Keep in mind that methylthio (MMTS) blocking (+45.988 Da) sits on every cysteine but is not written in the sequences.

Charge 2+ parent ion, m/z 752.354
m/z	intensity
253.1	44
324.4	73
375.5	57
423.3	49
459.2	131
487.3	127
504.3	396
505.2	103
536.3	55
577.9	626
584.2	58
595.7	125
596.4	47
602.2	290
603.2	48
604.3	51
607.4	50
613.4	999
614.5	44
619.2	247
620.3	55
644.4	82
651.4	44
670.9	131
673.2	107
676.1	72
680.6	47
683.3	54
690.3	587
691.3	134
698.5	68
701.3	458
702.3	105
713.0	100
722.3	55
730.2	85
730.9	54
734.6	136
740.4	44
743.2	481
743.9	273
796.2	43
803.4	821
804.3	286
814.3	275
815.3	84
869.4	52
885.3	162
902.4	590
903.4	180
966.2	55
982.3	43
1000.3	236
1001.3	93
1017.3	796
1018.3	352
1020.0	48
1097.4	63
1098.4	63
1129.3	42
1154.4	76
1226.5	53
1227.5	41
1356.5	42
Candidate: YDAHDVLADESLR
Reliability: very strong
Modifications: none
Formula: C64H98N18O24
Calculated monoisotopic mass: 1502.7001 Da
Bond coverage: 9 of 12
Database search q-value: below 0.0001
Organism: Bemisia tabaci
Neutral mass: 1502.693 Da
Stretches of unproven order: E10-R13
Matched peaks: 504.3 y4, 619.2 y5, 690.3 y6, 803.4 y7, 902.4 y8, 1017.3 y9, 1154.4 y10, 577.9 y10²⁺, 613.4 y11²⁺, 670.9 y12²⁺, 602.2 b5, 701.3 b6, 814.3 b7, 885.3 b8, 1000.3 b9, 604.3 y11-H2O²⁺, 584.2 b5-H2O, 683.3 b6-H2O, 796.2 b7-H2O, 982.3 b9-H2O, 459.2 a4, 487.3 y4-NH3 or b4, 673.2 y6-NH3 or a6, 743.2 p-H2O²⁺, 505.2 y4+i, 603.2 b5+i, 620.3 y5+i, 691.3 y6+i, 702.3 b6+i, 804.3 y7+i, 815.3 b7+i, 903.4 y8+i, 1001.3 b9+i, 1018.3 y9+i

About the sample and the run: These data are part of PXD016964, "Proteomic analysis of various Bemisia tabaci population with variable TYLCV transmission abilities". The sample material stems from Bemisia tabaci. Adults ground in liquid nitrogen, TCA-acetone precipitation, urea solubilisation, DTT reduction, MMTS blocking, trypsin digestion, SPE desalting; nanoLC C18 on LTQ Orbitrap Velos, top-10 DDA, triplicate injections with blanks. Recorded for this sample: material: whole adult insects; medium: cotton seedlings. For digestion, trypsin was used. Spectrometer: LTQ Orbitrap Velos. Fragment m/z values are accurate only to about 0.5.